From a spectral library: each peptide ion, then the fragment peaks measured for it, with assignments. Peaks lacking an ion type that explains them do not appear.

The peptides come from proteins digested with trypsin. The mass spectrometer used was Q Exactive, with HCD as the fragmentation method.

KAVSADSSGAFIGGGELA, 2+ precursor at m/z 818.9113
(115.050 53) "internal GG"
(120.081 248) "Imm-F"
(143.118 73) "internal AV-CO"
(159.076 51) "internal SA"
(171.112 57) "internal AV"
(172.071 74) "internal GGG"
(187.071 306) "internal AD"
(200.139 51) "b2"
(203.138 455) "y2"
(215.138 56) "internal EL-CO"
(228.134 43) "internal IGG"
(243.132 92) "internal EL"
(244.092 208) "internal GGE"
(285.154 42) "internal IGGG"
(299.206 152) "b3"
(300.154 141) "internal GEL"
(301.113 478) "internal GGGE"
(314.169 40) "y3-H2O"
(329.180 60) "internal AVSA"
(357.176 143) "internal GGEL"
(437.715 46) "b10²⁺"
(446.226 46) "y5"
(457.279 108) "b5"
(485.232 78) "y6-H2O"
(503.243 253) "y6"
(511.250 135) "b11²⁺"
(554.293 44) "b6-H2O"
(567.789 131) "b12²⁺"
(572.300 117) "b6"
(587.292 48) "b13-H2O²⁺"
(596.303 81) "b13²⁺"
(616.326 189) "y7"
(624.810 125) "b14²⁺"
(644.316 88) "b15-H2O²⁺"
(653.321 147) "b15²⁺"
(659.340 169) "b7"
(708.839 116) "b16-H2O²⁺"
(717.845 149) "b16²⁺"
(728.349 43) "b8-H2O"
(746.362 86) "b8"
(763.396 72) "y8"
(803.383 79) "b9"
(809.902 49) "parent-H2O²⁺"
(810.407 53) "parent-H2O²⁺ M+1"
(856.413 53) "b10-H2O"
(874.422 437) "b10"
(1003.479 70) "b11-H2O"
(1021.490 820) "b11"
(1106.582 83) "a12"
(1116.566 84) "b12-H2O"
(1134.574 999) "b12"
(1191.595 246) "b13"
(1248.614 129) "b14"
(1305.640 148) "b15"
(1416.677 51) "b16-H2O"
(1434.682 535) "b16"
Confidence: very strong, 99%

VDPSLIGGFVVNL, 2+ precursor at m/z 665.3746
(120.080 573) "Imm-F"
(132.101 193) "y1"
(187.107 313) "a2"
(215.102 247) "b2"
(228.133 224) "y2-H2O"
(229.117 725) "y2-NH3"
(246.144 999) "y2"
(262.118 219) "internal GGF"
(280.164 336) "internal PSL-H2O"
(282.106 99) "internal DPS-H2O"
(298.174 407) "internal PSL"
(300.117 49) "internal DPS"
(304.164 110) "internal GFV"
(313.185 81) "internal VVN"
(328.185 169) "y3-NH3"
(345.212 262) "y3"
(361.185 668) "internal GGFV"
(375.199 44) "internal IGGF"
(381.176 162) "b4-H2O"
(399.185 95) "b4"
(411.259 314) "internal PSLI"
(413.203 198) "internal DPSL"
(444.282 100) "y4"
(460.252 445) "internal FVVN"
(494.257 392) "b5-H2O"
(512.269 479) "b5"
(607.336 86) "b6-H2O"
(625.352 633) "b6"
(682.372 106) "b7"
(688.362 147) "y7-NH3"
(739.388 122) "b8"
(818.473 97) "y8"
(868.447 48) "b9-H2O"
(886.462 398) "b9"
(967.516 109) "b10-H2O"
(985.530 406) "b10"
Confidence: very strong, 99%

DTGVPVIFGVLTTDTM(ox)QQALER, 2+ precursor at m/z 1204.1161
(169.133 252) "internal VP-CO"
(175.118 365) "y1"
(197.128 638) "internal VP"
(199.070 114) "b2-H2O"
(215.138 93) "internal LT"
(217.081 107) "b2"
(254.149 84) "internal GVP"
(256.092 480) "b3-H2O"
(274.102 533) "b3"
(304.161 241) "y2"
(310.211 706) "internal PVI"
(345.176 511) "a4"
(353.217 106) "internal GVPV"
(373.170 484) "b4"
(417.246 297) "y3"
(457.281 210) "internal PVIF"
(470.220 142) "b5"
(488.282 222) "y4"
(514.302 232) "internal PVIFG"
(569.291 308) "b6"
(613.370 530) "internal PVIFGV"
(616.341 126) "y5"
(664.366 95) "b7-H2O"
(682.379 329) "b7"
(744.402 199) "y6"
(801.448 100) "a8"
(811.435 107) "b8-H2O"
(829.443 246) "b8"
(863.421 87) "y15²⁺"
(886.465 208) "b9"
(891.435 114) "y7"
(919.968 91) "y16²⁺"
(985.534 265) "b10"
(992.479 321) "y8"
(1009.022 148) "y18-H2O²⁺"
(1018.029 542) "y18²⁺"
(1098.622 119) "b11"
(1107.506 352) "y9"
(1208.554 594) "y10"
(1245.604 246) "y11-CH4SO"
(1309.601 972) "y11"
(1358.683 370) "y12-CH4SO"
(1422.685 999) "y12"
(1514.777 243) "y14-CH4SO"
(1521.753 225) "y13"
(1578.773 850) "y14"
(1661.845 272) "y15-CH4SO"
(1725.843 809) "y15"
(1838.926 319) "y16"
(1971.059 143) "y18-CH4SO"
(2035.057 454) "y18"
Confidence: strong, 85%
Other candidates: ESGVPVIFGVLTTDTM(ox)QQALER - very weak, 10%

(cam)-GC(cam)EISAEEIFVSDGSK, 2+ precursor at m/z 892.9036
(129.102 166) "y1-H2O"
(130.086 88) "y1-NH3"
(147.112 174) "y1"
(216.133 485) "y2-H2O"
(247.085 129) "a2"
(275.079 427) "b2"
(291.166 124) "y3"
(404.122 887) "b3"
(489.211 117) "a4"
(493.223 462) "y5"
(517.204 279) "b4"
(592.290 194) "y6"
(739.359 402) "y7"
(852.442 208) "y8"
(981.484 204) "y9"
(1110.530 290) "y10"
(1181.567 309) "y11"
(1250.596 92) "y12-H2O"
(1268.595 999) "y12"
(1381.684 288) "y13"
(1510.721 218) "y14"
Confidence: strong, 90%